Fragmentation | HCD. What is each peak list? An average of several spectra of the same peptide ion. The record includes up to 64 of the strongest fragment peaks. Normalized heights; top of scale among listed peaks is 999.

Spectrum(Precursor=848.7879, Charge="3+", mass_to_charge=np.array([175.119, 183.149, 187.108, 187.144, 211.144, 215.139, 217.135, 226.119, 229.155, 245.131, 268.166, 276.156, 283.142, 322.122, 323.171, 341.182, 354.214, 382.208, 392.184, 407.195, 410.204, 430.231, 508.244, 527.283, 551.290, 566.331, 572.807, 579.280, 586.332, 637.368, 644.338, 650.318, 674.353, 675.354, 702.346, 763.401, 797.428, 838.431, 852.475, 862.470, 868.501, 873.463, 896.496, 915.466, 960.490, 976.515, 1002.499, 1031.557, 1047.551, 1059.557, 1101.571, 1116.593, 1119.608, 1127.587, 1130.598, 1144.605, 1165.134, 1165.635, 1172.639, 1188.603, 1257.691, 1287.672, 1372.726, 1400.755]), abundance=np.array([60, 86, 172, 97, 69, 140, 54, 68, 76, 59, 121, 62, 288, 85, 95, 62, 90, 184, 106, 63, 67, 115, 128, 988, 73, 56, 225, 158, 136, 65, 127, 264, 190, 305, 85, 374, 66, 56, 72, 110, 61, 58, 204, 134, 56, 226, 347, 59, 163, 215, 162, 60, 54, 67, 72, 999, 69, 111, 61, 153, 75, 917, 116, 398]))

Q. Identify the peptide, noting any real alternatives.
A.
1) VSVSGRPGGVYLDLPANVLAATMEK (firm)

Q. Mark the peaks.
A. 276.156 [y2 +EK]; 407.195 [y3 +M]; 508.244 [y4 +T]; 579.280 [y5 +A]; 650.318 [y6 +A]; 763.401 [y7 +L]; 382.208 [y7(2+)]; 862.470 [y8 +V]; 976.515 [y9 +N]; 1047.551 [y10 +A]; 1144.605 [y11 +P]; 572.807 [y11(2+)]; 1257.691 [y12 +L]; 1372.726 [y13 +D]; 187.108 [b2 +VS]; 430.231 [b5 +VSG]; 586.332 [b6 +R]; 797.428 [b9 +PGG]; 896.496 [b10 +V]; 1059.557 [b11 +Y]; 1172.639 [b12 +L]; 1287.672 [b13 +D]; 644.338 [b13(2+)]; 1400.755 [b14 +L]; 1127.587 [y11-NH3]; 268.166 [b3-H2O]; 868.501 [a10]; 1031.557 [a11]; 183.149 [LP-CO internal]; 211.144 [LP internal]; 283.142 [PAN internal]; 392.184 [YLD internal]; 566.331 [PANVLA internal]

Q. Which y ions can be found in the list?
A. y2, y3, y4, y5, y6, y7, y8, y9, y10, y11, y12 and y13.

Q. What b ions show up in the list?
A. b2, b5, b6, b9, b10, b11, b12, b13 and b14.